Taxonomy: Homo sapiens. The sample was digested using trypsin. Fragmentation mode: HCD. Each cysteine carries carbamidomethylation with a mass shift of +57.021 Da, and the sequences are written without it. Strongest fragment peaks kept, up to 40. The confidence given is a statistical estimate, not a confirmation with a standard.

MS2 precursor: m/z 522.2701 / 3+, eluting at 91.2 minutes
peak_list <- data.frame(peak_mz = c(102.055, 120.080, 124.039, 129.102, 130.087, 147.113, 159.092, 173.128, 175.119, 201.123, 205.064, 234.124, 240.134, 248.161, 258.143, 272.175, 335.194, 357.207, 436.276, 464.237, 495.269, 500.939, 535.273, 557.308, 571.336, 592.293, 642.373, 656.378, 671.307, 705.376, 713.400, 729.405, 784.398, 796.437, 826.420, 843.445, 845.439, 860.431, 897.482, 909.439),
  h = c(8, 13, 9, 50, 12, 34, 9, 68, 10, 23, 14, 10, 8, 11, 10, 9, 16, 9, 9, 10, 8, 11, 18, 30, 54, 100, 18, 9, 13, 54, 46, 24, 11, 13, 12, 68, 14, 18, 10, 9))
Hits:
1) KEWLVGM(ox)LGAESTK - 99%
Chemical formula: C69H113N17O22S
Precursor mass error: -5.2 ppm
Intensity explained: 58%
From protein: DNA topoisomerase 2-beta (TOP2B, Q02880)
Residues: 1055-1068
Taxon: Homo sapiens
Fragment matches: y6 = 592.29; y7 = 705.38; y1-H2O = 129.10; b6 = 713.40; y1 = 147.11; b4 = 557.31; y5 = 535.27; b7 = 860.43; y3 = 335.19; internal GM(ox) = 205.06; y9-CH4SO = 845.44; b7-CH4SO = 796.44; y1-NH3 = 130.09; y2 = 248.16; precursor-CH4SO³⁺ = 500.94; b2 = 258.14; y4 = 464.24; b5 = 656.38; y3-H2O²⁺ = 159.09; b6²⁺ = 357.21; y9 = 909.44; imm E = 102.06; b2-H2O = 240.13